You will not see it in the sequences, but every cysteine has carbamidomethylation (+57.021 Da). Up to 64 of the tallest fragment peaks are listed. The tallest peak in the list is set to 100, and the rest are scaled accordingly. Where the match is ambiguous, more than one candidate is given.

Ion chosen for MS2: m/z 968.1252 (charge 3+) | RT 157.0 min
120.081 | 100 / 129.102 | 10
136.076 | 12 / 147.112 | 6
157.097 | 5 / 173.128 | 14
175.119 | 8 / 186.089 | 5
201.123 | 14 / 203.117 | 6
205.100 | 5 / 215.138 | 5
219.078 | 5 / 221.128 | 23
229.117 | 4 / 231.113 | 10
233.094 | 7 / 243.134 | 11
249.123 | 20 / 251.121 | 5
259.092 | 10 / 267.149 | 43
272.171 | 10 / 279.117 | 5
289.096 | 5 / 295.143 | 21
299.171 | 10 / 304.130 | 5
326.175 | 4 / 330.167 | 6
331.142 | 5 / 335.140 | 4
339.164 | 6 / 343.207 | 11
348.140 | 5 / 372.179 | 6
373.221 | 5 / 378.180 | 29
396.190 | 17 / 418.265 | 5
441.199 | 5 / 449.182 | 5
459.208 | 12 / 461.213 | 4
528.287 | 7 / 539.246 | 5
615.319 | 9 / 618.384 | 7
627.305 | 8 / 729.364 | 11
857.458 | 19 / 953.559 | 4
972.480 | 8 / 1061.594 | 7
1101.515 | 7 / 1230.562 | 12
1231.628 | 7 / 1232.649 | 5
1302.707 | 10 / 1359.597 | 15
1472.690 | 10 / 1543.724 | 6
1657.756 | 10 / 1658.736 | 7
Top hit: FFTFMSIEEINALEEEDKNSGQAPR
Estimated probability: 0.99
Not ruled out: none close
Mods: none | Calculated monoisotopic mass: 2901.3491 Da | Share of listed intensity explained: 73% | Bond coverage: 15 of 24 | Protein: Tyrosine--tRNA ligase (tyrS, B4EWL6) | Observed mass: 2901.354 Da
Fragment assignments: y1 (175.12), y2 (272.17), y3 (343.21), y5 (528.29), y6 (615.32), y7 (729.36), y8 (857.46), y9 (972.48), y10 (1101.52), y11 (1230.56), y12 (1359.60), y13 (1472.69), y15 (1657.76), b2 (295.14), b3 (396.19), b13 (1543.72), b3-H2O (378.18), a2 (267.15), int(SI-CO) (173.13), int(SI) (201.12), int(IE-CO) (215.14), int(MS) (219.08), int(FT-CO) (221.13), int(FT-H2O) (231.11), int(IE) (243.13), int(FT) (249.12), int(FM-CO) (251.12), int(EE) (259.09), int(FM) (279.12), int(INA) (299.17), int(SIE) (330.17), int(SIEE) (459.21), F immonium (120.08)

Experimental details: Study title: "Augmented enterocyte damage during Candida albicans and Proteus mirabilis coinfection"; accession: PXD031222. The study covers Candida albicans and Proteus mirabilis HI4320. Sample conditions: strain: HI4320; medium: KBM cell culture medium; treatment: none (unconditioned medium); time: 5 h. Digestion was done with trypsin. Mass spectrometer: Q Exactive HF.